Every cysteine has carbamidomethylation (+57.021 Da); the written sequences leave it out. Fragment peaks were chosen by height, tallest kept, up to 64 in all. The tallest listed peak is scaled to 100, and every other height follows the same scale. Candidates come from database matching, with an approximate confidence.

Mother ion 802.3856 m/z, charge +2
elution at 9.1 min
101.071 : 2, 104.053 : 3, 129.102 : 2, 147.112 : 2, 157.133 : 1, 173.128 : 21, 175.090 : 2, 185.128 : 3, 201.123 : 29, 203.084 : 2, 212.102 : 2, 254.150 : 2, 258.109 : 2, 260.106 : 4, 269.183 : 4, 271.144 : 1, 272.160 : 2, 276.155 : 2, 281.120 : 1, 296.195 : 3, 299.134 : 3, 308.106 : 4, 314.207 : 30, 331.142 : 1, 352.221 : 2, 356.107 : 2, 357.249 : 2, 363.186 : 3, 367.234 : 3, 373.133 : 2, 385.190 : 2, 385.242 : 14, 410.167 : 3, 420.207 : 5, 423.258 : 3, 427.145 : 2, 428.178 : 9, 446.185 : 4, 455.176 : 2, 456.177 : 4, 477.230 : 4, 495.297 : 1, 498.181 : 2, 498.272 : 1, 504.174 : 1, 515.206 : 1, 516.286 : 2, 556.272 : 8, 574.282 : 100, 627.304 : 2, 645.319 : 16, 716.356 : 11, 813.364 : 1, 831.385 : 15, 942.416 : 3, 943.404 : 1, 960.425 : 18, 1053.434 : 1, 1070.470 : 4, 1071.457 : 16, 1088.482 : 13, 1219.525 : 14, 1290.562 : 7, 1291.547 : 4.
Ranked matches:
1. SLLAMQEDAAPGGSEK | 99%
Mods: none; Explained intensity: 89%; Bonds covered: 14 of 15; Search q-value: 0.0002; Neutral mass: 1602.757 Da; Stretches of unproven order: S1-L2
Peak identities:
Imm-Q	101.071
Imm-M	104.053
y1-H2O	129.102
y1	147.112
int LA-CO	157.133
a2	173.128
int AM-CO	175.090
int LA	185.128
b2	201.123
int AM	203.084
int PGG	212.102
int QE	258.109
int MQ	260.106
y2	276.155
b3-H2O	296.195
int PGGS	299.134
b3	314.207
int AMQ	331.142
a4	357.249
y3	363.186
b4-H2O	367.234
int QED	373.133
b4	385.242
y4	420.207
int PGGSE	428.178
y5	477.230
b5-H2O	498.272
int MQED	504.174
b5	516.286
y6-H2O	556.272
y6	574.282
y7-H2O	627.304
y7	645.319
y8	716.356
y9	831.385
b9-NH3	942.416
y10-NH3	943.404
y10	960.425
y11-H2O	1070.470
y11-NH3	1071.457
y11	1088.482
y12	1219.525
y13	1290.562

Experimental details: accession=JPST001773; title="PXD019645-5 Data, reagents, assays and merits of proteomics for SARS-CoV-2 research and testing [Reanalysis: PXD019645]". Digest: trypsin. Source instrument: Orbitrap Fusion Lumos.